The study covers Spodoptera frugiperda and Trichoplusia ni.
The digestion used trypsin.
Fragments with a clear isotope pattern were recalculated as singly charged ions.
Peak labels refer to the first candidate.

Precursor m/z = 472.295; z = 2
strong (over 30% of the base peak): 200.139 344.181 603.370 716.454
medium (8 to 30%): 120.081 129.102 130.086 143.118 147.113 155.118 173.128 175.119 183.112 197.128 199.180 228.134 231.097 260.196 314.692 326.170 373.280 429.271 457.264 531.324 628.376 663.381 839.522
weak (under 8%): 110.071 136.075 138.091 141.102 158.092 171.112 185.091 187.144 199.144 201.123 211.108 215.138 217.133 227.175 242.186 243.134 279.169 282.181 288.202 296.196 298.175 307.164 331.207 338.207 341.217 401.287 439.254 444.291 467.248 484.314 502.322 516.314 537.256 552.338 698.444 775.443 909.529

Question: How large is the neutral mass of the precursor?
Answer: Multiplying (m/z − 1.00728) by 2 gives a neutral mass of 942.575 Da.

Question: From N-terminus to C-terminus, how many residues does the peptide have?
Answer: 8 residues in total.

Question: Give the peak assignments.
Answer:
147.113  y1 +K
260.196  y2 +L
373.280  y3 +I
502.322  y4 +E
603.370  y5 +T
716.454  y6 +I
228.134  b2 +NL
341.217  b3 +I
129.102  y1-H2O
130.086  y1-NH3
242.186  y2-H2O
484.314  y4-H2O
698.444  y6-H2O
211.108  b2-NH3
200.139  a2
187.144  internal IT-CO
197.128  internal IT-H2O
199.180  internal LI-CO
215.138  internal IT
227.175  internal LI
231.097  internal TE
243.134  internal EI
326.170  internal ITE-H2O
344.181  internal ITE
457.264  internal LITE

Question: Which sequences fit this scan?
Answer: NLITEILK
Confidence in the match: secure, 99%

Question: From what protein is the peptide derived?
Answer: Uncharacterized protein LOC118274608 (LOC118274608, A0A9R0EPW5, Spodoptera frugiperda), residues 1058 to 1065.

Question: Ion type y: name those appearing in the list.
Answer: y1, y2, y3, y4, y5 and y6.

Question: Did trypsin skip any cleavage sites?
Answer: The peptide contains none.

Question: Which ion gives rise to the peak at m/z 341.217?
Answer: m/z 341.217 is b3: the first 3 residues (NLI), charge 1+.